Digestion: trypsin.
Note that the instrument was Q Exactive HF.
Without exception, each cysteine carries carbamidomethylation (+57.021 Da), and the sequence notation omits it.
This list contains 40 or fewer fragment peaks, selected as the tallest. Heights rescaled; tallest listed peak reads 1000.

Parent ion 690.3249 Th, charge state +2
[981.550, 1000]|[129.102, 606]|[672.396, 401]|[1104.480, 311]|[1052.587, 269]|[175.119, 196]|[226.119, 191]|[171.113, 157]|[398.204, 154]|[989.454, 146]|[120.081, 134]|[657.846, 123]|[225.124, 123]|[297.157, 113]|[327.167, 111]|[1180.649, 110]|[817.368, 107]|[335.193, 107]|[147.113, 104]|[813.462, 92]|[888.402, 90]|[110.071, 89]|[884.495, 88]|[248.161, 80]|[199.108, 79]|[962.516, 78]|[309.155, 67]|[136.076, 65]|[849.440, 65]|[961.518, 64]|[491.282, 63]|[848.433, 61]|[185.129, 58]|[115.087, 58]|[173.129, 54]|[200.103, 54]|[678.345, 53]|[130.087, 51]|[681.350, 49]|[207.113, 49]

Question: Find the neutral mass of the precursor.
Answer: First m/z − 1.00728, then × 2: 1378.635 Da.

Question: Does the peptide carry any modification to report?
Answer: None.

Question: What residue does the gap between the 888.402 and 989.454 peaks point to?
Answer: The residue matching the gap of 101.052 is threonine (T), residue mass 101.048.

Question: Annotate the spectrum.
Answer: [(120.081, "F immonium"), (136.076, "Y immonium"), (175.119, "y1"), (817.368, "y6"), (888.402, "y7"), (989.454, "y8"), (1104.480, "y9")]

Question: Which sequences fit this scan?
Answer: FKDTAYCATFR
Certainty: high, 98%
Other candidates: none

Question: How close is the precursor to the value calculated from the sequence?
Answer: That is an error of +0.9 ppm, since the calculated m/z is 690.3243.